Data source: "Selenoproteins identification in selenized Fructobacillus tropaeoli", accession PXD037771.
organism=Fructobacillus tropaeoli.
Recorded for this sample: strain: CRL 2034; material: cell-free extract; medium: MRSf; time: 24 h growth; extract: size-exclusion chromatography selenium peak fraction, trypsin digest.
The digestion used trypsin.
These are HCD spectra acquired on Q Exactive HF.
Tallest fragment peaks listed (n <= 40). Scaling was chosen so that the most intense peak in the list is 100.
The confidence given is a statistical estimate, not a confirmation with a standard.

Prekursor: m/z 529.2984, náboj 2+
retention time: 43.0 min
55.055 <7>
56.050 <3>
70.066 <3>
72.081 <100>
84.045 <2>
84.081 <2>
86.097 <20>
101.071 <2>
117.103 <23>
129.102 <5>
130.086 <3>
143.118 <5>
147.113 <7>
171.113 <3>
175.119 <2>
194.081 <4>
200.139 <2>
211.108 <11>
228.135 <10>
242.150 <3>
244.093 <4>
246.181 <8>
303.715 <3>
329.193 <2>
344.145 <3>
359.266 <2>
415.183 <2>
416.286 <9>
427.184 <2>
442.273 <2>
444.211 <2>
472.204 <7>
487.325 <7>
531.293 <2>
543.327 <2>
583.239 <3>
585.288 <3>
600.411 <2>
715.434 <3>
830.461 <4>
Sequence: VQDDLAGIVK (0.99)
PTMs: none
Formula: C46H80N12O16
Theoretical neutral mass: 1056.5815 Da
Share of listed intensity explained: 78%
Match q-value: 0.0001
From protein: Histidine--tRNA ligase (hisS, A0ABN9YIN2)
Neutral mass: 1056.582 Da
Stretches of unproven order: V1-Q2
Interpreted peaks:
* 72.081 = immonium V
* 84.045 = immonium Q-NH3
* 84.081 = immonium K-NH3
* 86.097 = immonium L/I
* 101.071 = immonium Q
* 129.102 = y1-H2O
* 130.086 = y1-NH3
* 143.118 = int(GI-CO)
* 147.113 = y1
* 171.113 = int(GI)
* 200.139 = a2
* 211.108 = b2-NH3
* 228.135 = b2
* 242.150 = int(LAG)
* 244.093 = int(QD)
* 246.181 = y2
* 344.145 = int(DDL)
* 359.266 = y3
* 415.183 = int(DDLA)
* 416.286 = y4
* 472.204 = int(QDDL)
* 487.325 = y5
* 600.411 = y6
* 715.434 = y7
* 830.461 = y8